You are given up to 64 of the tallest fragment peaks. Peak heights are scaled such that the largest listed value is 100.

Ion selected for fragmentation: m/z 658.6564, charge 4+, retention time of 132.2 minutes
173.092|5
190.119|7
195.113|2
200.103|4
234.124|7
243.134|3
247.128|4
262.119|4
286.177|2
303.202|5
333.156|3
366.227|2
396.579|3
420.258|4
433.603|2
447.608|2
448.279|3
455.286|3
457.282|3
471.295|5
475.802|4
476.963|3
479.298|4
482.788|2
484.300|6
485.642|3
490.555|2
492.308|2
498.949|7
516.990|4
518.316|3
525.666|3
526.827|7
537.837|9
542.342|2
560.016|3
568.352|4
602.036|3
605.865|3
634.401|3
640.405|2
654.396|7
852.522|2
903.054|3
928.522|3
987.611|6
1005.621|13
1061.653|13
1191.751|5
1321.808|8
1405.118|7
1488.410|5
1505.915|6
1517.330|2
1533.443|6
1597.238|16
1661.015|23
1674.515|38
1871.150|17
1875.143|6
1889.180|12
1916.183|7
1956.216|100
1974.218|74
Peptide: not identified
Neutral mass: 2630.596 Da

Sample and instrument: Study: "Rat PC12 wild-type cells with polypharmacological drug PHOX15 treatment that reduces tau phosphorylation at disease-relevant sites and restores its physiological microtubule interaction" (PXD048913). The biological source of the sample is Rattus norvegicus. Digested with trypsin. MS instrument: Q Exactive.